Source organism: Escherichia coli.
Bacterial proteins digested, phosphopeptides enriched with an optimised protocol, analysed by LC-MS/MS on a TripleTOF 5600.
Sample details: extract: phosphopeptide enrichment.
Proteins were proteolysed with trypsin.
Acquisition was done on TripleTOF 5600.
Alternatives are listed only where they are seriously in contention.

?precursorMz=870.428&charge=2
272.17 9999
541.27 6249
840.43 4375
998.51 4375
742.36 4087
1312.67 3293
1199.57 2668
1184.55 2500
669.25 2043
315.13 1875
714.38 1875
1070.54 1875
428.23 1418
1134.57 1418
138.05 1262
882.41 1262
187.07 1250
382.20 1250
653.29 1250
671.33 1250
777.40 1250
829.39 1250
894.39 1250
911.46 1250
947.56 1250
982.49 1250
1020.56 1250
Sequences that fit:
1) ADQIQWSAGIEPGDPR [0.99]
Modified residues: none | Formula: C75H114N22O26 | Theoretical neutral mass: 1738.8275 Da | Intensity explained: 73% | Backbone bonds with an ion: 9 of 15 | Species: Escherichia coli | Measured neutral mass: 1738.841 Da | Order not fixed by the main ion series: A1-D2, I4-Q5, G9-I10, P12-D14, P15-R16
Marked peaks: 272.17 is y2; 541.27 is y5; 840.43 is y8; 998.51 is y10; 742.36 is b6; 1199.57 is b11; 1184.55 is y11; 315.13 is b3; 1070.54 is b10; 428.23 is int. IQW; 882.41 is b8-H2O; 187.07 is b2; 653.29 is y6-NH3; 777.40 is y14(2+); 829.39 is b7; 911.46 is y9